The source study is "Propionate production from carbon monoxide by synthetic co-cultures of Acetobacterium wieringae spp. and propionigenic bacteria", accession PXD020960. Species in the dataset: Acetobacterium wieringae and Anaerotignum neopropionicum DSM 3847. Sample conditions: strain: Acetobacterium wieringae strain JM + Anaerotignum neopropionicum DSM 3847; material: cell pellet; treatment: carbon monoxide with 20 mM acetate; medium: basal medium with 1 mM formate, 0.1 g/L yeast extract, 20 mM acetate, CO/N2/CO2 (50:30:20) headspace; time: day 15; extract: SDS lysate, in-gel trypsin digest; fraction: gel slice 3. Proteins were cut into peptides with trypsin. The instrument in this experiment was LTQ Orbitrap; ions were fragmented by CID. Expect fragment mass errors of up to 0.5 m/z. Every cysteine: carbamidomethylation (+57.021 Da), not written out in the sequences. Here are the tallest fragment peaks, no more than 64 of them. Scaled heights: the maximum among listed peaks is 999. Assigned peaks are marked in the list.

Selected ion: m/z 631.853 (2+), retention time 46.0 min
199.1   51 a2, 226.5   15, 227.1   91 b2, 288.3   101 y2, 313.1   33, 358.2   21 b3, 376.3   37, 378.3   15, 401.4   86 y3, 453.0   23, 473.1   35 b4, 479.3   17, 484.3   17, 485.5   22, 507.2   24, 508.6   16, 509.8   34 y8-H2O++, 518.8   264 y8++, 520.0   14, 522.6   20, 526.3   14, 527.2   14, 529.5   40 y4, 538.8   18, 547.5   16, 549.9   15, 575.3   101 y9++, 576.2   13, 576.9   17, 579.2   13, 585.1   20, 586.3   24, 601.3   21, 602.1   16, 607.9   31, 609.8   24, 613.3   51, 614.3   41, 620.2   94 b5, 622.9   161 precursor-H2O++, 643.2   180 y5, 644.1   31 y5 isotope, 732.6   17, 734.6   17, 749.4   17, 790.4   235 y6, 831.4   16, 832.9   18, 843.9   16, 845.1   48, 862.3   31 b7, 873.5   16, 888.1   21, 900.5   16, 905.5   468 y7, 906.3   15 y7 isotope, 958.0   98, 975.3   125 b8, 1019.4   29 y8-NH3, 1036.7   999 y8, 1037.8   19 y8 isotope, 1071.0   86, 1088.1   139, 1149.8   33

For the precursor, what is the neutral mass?
1261.691 Da, the result of (m/z minus 1.00728) times 2.

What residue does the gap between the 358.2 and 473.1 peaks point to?
The gap amounts to 114.9; the matching residue is aspartate (D) at residue mass 115.0.

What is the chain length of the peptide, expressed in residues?
The peptide has 10 residues.

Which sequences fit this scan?
ILMDFNQLIR
ID confidence: secure, 99%

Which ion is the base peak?
The peak at m/z 1036.7 belongs to y8, i.e. the last 8 residues (MDFNQLIR), charge 1+.

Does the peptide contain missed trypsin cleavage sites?
No, none.

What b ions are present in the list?
b2, b3, b4, b5, b7 and b8.

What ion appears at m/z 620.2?
Identity of m/z 620.2: b5 - the first 5 residues (ILMDF), charge 1+.